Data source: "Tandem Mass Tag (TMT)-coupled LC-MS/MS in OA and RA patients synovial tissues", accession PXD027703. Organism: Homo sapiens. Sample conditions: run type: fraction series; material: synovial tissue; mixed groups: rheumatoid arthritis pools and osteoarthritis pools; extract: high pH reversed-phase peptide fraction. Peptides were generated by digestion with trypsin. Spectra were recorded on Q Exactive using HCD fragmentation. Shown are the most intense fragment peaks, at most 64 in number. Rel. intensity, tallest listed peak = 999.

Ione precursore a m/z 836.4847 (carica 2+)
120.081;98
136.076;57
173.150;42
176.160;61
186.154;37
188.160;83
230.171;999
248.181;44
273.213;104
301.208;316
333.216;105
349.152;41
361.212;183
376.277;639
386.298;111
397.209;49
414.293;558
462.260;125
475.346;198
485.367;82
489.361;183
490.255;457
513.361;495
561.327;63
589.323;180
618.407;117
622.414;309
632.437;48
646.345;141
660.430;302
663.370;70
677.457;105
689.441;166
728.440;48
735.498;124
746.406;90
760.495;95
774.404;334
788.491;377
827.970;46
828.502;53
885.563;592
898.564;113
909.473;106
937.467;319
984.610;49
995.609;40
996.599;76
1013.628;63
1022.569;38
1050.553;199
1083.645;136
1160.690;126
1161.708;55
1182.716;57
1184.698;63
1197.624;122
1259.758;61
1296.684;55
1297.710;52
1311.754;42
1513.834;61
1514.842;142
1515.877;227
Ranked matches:
* (tmt)-MEVGQYIFVK(tmt) (confidence 99%)
Calculated monoisotopic mass: 1670.9471 Da
Backbone bonds with an ion: 9 of 9
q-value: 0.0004
From protein: NADPH oxidase 2 (CYBB, P04839)
Neutral mass: 1670.955 Da
Peak labels:
376.277 → y1
475.346 → y2
622.414 → y3
735.498 → y4
898.564 → y5
1083.645 → y7
1182.716 → y8
1311.754 → y9
361.212 → b1
490.255 → b2
589.323 → b3
646.345 → b4
774.404 → b5
937.467 → b6
1050.553 → b7
1197.624 → b8
1296.684 → b9
333.216 → a1
462.260 → a2
561.327 → a3
746.406 → a5
909.473 → a6
827.970 → p-NH3++
349.152 → internal-GQY
120.081 → imm(F)
136.076 → imm(Y)
230.171 → intact tag
Probably co-isolated: (tmt)-ALVFQPVAELK(tmt), charge 2, m/z 837.03; its peaks: b2 414.293, y2 489.361, b3 513.361, y3 618.407, b4 660.430, y4 689.441, b5 788.491, y6 885.563, b7 984.610, y7 1013.628, y8 1160.690, b9 1184.698, y9 1259.758